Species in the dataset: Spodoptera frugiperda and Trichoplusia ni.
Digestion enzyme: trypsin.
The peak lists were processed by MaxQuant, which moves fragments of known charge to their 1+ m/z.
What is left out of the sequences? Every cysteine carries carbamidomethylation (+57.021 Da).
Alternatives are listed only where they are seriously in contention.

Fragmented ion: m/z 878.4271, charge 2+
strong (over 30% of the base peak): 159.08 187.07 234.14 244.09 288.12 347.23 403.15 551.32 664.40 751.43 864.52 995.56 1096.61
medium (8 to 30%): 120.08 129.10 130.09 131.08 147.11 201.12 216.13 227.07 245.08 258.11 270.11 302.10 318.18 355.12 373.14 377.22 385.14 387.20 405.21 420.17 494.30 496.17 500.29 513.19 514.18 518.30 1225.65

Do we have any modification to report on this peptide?
No modifications to list.

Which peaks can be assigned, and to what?
147.11 → y_1 +K
234.14 → y_2 +S
347.23 → y_3 +I
494.30 → y_4 +F
551.32 → y_5 +G
664.40 → y_6 +L
751.43 → y_7 +S
864.52 → y_8 +L
995.56 → y_9 +M
1096.61 → y_10 +T
1225.65 → y_11 +E
159.08 → b_2 +TG
288.12 → b_3 +E
403.15 → b_4 +D
129.10 → y_1-H2O
130.09 → y_1-NH3
216.13 → y_2-H2O
270.11 → b_3-H2O
385.14 → b_4-H2O
513.19 → b_5-H2O
514.18 → b_5-NH3
131.08 → a_2
187.07 → int(GE)
201.12 → int(LS)
227.07 → int(ED-H2O)
244.09 → int(DQ)
245.08 → int(ED)
258.11 → int(QE)
302.10 → int(GED)
318.18 → int(LGF)
355.12 → int(EDQ-H2O)
373.14 → int(EDQ)
405.21 → int(SLGF)
120.08 → immonium F

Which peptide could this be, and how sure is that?
TGEDQETMLSLGFISK
Reliability: confident

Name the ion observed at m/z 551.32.
m/z 551.32: y_5, the last 5 residues (GFISK), charge 1+.

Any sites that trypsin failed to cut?
Missed sites: 0.

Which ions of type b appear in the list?
b2, b3 and b4.

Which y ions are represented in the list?
y1, y2, y3, y4, y5, y6, y7, y8, y9, y10 and y11.